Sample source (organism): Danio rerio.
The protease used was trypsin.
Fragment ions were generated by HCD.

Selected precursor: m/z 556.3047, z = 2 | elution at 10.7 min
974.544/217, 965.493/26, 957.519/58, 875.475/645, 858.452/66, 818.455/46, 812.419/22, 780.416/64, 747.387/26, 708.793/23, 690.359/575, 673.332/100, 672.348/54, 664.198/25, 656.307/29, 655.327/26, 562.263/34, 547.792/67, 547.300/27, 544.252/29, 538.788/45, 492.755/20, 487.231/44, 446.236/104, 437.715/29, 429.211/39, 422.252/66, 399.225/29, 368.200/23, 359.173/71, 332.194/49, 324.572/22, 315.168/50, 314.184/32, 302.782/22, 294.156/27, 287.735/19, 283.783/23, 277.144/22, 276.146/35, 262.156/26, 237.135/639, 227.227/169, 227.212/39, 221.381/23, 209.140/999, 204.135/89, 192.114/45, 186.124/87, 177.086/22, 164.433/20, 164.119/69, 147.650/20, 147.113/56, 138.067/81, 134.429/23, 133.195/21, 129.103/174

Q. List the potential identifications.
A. HVGKPFNQGK (almost certain)

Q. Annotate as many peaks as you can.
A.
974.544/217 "y9", 965.493/26 "b9", 957.519/58 "y9-NH3", 875.475/645 "y8", 858.452/66 "y8-NH3", 818.455/46 "y7", 812.419/22 "?", 780.416/64 "b7", 747.387/26 "?", 708.793/23 "?", 690.359/575 "y6", 673.332/100 "y6-NH3", 672.348/54 "?", 664.198/25 "?", 656.307/29 "?", 655.327/26 "?", 562.263/34 "?", 547.792/67 "parent-NH3^2+", 547.300/27 "parent-H2O^2+", 544.252/29 "PFNQG internal", 538.788/45 "?", 492.755/20 "?", 487.231/44 "PFNQ internal", 446.236/104 "y4", 437.715/29 "?", 429.211/39 "y4-NH3", 422.252/66 "b4", 399.225/29 "?", 368.200/23 "?", 359.173/71 "PFN internal", 332.194/49 "y3", 324.572/22 "?", 315.168/50 "y3-NH3", 314.184/32 "y3-H2O", 302.782/22 "?", 294.156/27 "b3", 287.735/19 "?", 283.783/23 "?", 277.144/22 "?", 276.146/35 "b3-H2O", 262.156/26 "?", 237.135/639 "b2", 227.227/169 "?", 227.212/39 "?", 221.381/23 "?", 209.140/999 "a2", 204.135/89 "y2", 192.114/45 "?", 186.124/87 "y2-H2O", 177.086/22 "?", 164.433/20 "?", 164.119/69 "?", 147.650/20 "?", 147.113/56 "y1", 138.067/81 "?", 134.429/23 "?", 133.195/21 "?", 129.103/174 "y1-H2O"

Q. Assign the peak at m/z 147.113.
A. The signal at m/z 147.113 is annotated y1: the last residue (K), charge 1+.

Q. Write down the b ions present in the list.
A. b2, b3, b4, b7 and b9.

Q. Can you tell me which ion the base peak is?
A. The ion a2 accounts for m/z 209.140: the first 2 residues (HV), charge 1+, minus CO.